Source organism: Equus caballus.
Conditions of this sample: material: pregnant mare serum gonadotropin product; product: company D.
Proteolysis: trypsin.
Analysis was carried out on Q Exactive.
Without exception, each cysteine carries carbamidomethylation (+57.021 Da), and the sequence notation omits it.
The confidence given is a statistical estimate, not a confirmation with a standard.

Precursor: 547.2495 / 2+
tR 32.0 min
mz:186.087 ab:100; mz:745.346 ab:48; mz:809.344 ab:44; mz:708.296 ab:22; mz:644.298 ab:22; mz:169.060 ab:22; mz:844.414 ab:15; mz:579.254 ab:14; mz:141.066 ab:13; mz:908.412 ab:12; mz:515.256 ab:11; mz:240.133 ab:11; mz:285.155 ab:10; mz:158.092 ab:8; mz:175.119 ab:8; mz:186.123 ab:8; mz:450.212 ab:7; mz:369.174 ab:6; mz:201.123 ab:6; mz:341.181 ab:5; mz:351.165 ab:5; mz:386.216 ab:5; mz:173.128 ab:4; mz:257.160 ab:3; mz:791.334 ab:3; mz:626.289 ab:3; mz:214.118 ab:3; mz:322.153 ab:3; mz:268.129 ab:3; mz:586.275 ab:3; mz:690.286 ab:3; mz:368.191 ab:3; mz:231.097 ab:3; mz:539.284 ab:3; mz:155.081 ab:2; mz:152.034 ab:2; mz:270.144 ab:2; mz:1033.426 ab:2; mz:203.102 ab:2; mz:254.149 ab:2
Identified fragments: y1 +R at 175.119 | y2 +M(+15.99) at 322.153 | y3 +Q at 450.212 | y4 +E at 579.254 | y5 +E at 708.296 | y6 +T at 809.344 | y7 +V at 908.412 | b2 +AN at 186.087 | b3 +V at 285.155 | y3-64 at 386.216 | y4-64 at 515.256 | y5-64 at 644.298 | y5-18 at 690.286 | y6-64 at 745.346 | y6-18 at 791.334 | y7-64 at 844.414 | b2-17 at 169.060 | b3-17 at 268.129 | b4-18 at 368.191 | b4-17 at 369.174 | a2 at 158.092 | a3 at 257.160 | VT-28 internal at 173.128 | NV-28 internal at 186.123 | VT internal at 201.123 | TE-28 internal at 203.102 | NV internal at 214.118 | TE internal at 231.097
Best hit: ANVTEEQM(+15.99)R 99%
Modifications: oxidation on M8; Chemical formula: C42H72N14O18S; Bonds covered: 7 of 8; Species: Equus caballus; Neutral mass: 1092.484 Da